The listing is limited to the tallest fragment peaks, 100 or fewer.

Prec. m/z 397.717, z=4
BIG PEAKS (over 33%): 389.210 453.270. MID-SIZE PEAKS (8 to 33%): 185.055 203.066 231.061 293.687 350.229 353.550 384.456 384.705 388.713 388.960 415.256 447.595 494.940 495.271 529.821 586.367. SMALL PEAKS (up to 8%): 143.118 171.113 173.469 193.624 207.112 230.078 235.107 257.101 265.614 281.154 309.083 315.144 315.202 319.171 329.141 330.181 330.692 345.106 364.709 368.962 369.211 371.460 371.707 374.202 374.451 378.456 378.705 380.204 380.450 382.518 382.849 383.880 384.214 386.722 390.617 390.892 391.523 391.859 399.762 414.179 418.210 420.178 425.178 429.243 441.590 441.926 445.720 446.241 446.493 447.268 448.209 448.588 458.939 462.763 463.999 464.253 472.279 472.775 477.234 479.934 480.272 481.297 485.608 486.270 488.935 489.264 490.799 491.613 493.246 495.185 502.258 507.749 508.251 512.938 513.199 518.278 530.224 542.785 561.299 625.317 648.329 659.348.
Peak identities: 203.066: a2+ | 230.078: DN internal | 231.061: b2+ | 257.101: b5-NH3++ | 265.614: b5++ | 293.687: y5++ | 345.106: b3+ | 350.229: y6++ | 353.550: y9+++ | 368.962: y13++++ | 369.211: y13++++ isotope | 399.762: y7++ | 415.256: y11+++ | 446.241: GKPY internal | 453.270: y12+++ | 481.297: y8++ | 491.613: y13+++ | 513.199: b5-NH3+ | 529.821: y9++ | 530.224: b5+ | 586.367: y5+
Proposed peptide: DDNGKPYVLPSVRK, high
Formula: C70H114N20O22; Matched intensity: 44%; Source protein: Aspartate aminotransferase, mitochondrial (Got2, P05202); Protein positions: 69-82; Protein's organism: Mus musculus; Precursor neutral mass: 1586.839 Da

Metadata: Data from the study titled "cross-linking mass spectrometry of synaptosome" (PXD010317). The origin of the sample is Mus musculus. Cross-linking mass spectrometry with the MS-cleavable cross-linker DSSO was used to map protein-protein interactions and complex architecture in synaptosome and microsome fractions from mouse hippocampus and cerebellum. Each preparation was fractionated by strong cation exchange and the later, higher-charged fractions were analysed by LC-MS. The proteins had been digested by trypsin. Fragmentation: CID; instrument: LTQ Orbitrap Elite.